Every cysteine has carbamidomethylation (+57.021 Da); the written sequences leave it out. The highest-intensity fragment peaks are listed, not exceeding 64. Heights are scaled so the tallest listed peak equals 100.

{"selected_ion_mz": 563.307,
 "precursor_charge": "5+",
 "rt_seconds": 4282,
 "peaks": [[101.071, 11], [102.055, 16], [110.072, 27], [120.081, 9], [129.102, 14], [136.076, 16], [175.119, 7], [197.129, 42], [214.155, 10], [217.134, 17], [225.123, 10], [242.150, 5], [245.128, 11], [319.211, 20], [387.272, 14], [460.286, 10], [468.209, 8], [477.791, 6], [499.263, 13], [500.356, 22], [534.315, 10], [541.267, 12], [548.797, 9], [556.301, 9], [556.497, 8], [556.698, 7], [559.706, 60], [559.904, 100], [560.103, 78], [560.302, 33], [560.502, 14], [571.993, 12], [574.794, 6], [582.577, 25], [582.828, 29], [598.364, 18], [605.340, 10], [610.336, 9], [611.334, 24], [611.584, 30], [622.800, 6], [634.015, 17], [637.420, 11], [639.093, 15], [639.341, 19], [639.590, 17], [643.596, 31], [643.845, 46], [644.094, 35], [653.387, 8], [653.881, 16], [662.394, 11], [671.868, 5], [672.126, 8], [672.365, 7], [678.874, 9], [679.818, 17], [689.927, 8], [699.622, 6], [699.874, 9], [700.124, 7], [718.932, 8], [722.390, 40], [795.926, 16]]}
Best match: QLEDGRTLADYNIQKESTLHLVLR
Probability correct: 85%
Competing matches: QLEDGRTLADYNIQKESTLHLVIR (15%)
Mods: none
Elemental formula: C122H202N36O40
Calculated monoisotopic mass: 2811.4879 Da
Matched intensity: 52%
Order taken from the database: Q1-L2, E3-L8, Y11-N12, E16-L19, V22-L23
Labelled peaks, taking the likeliest candidate: [(101.071, "a_1"), (102.055, "immonium E"), (110.072, "immonium H"), (136.076, "immonium Y"), (175.119, "y_1"), (214.155, "a_2"), (225.123, "b_2-NH3"), (242.150, "b_2"), (319.211, "y_5²⁺"), (387.272, "y_3"), (468.209, "b_4-H2O"), (500.356, "y_4"), (534.315, "y_9²⁺"), (541.267, "b_10-H2O²⁺"), (559.706, "parent-H2O⁵⁺"), (559.904, "parent-NH3⁵⁺"), (560.103, "parent-NH3⁵⁺+i"), (560.302, "parent-NH3⁵⁺+2i"), (560.502, "parent-NH3⁵⁺+3i"), (571.993, "y_14³⁺"), (598.364, "y_10²⁺"), (610.336, "y_15³⁺"), (622.800, "b_11-H2O²⁺"), (634.015, "y_16³⁺"), (637.420, "y_5"), (653.387, "y_11-H2O²⁺"), (653.881, "y_11-NH3²⁺"), (662.394, "y_11²⁺"), (679.818, "b_12-H2O²⁺"), (718.932, "y_12²⁺")]

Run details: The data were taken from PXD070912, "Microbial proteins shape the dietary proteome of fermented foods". Recorded for this sample: material: tempeh; extract: SDS lysate, S-Trap tryptic peptides. Digested with trypsin. Instrument: Orbitrap Exploris 480, HCD.